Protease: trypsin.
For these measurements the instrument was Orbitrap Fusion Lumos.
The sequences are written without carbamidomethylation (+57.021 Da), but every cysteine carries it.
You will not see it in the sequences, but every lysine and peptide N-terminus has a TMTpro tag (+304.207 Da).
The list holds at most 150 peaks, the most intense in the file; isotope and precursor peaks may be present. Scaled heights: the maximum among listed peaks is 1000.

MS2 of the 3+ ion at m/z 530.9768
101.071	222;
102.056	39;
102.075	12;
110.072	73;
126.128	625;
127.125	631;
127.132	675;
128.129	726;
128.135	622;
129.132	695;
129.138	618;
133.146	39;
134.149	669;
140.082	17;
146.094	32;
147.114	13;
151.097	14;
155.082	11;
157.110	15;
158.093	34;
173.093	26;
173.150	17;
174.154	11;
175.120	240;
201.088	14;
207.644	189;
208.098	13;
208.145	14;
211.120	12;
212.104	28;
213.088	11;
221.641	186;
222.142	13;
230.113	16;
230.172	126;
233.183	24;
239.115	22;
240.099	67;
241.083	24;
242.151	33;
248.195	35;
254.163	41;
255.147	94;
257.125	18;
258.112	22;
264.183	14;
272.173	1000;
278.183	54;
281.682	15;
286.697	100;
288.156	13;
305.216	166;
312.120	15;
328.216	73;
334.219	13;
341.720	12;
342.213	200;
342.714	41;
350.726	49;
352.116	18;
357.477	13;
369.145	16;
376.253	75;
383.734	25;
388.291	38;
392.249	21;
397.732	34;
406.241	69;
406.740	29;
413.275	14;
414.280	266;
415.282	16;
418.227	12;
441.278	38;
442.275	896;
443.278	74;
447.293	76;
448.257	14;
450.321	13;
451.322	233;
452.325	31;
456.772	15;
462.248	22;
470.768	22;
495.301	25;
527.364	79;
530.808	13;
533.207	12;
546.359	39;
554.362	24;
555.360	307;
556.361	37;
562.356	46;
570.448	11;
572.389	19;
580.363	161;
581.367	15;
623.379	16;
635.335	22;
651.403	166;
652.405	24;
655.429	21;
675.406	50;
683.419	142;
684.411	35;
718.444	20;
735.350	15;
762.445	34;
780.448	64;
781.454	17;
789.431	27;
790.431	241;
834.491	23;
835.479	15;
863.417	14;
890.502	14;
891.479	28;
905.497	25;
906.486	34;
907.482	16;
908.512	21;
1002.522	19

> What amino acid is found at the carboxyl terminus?
That is lysine (K).

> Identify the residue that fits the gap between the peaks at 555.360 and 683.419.
Measured gap 128.059 versus residue mass 128.059: a match to glutamine (Q).

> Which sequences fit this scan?
HLQQEAEK
Confidence: 99%

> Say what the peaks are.
y1 = 451.322; y2 = 580.363; y3 = 651.403; y4 = 780.448; y5 = 908.512; b1 = 442.275; b1²⁺ = 221.641; b2 = 555.360; b2²⁺ = 278.183; b3 = 683.419; b3²⁺ = 342.213; b4²⁺ = 406.241; b5²⁺ = 470.768; y2-H2O = 562.356; y2-H2O²⁺ = 281.682; y5-H2O = 890.502; y5-NH3 = 891.479; b4-NH3²⁺ = 397.732; b5-NH3²⁺ = 462.248; a1 = 414.280; a2 = 527.364; a3 = 655.429; int(EA-CO) = 173.093; int(EA) = 201.088; int(QE-CO) = 230.113; int(QE-H2O) = 240.099; int(LQ) = 242.151; int(QQ) = 257.125; int(QE) = 258.112; Q immonium = 101.071; E immonium = 102.056; H immonium = 110.072; whole tag = 305.216; tag reporter = 126.128; tag reporter = 127.125; tag reporter = 127.132; tag reporter = 128.129; tag reporter = 128.135; tag reporter = 129.132; tag reporter = 129.138; tag reporter = 133.146; tag reporter = 134.149; Q immonium iso1 = 102.075; b1²⁺ iso1 = 222.142; b3²⁺ iso1 = 342.714; b4²⁺ iso1 = 406.740; a1 iso1 = 415.282; b1 iso1 = 443.278; y1 iso1 = 452.325; b2 iso1 = 556.361; y2 iso1 = 581.367; y3 iso1 = 652.405; y4 iso1 = 781.454

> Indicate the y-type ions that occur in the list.
y1, y2, y3, y4 and y5.

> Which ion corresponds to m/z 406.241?
For m/z 406.241, the assignment is b4²⁺: the first 4 residues (HLQQ), charge 2+.

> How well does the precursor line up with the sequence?
The error is +4.0 ppm, given a calculated m/z of 530.9747.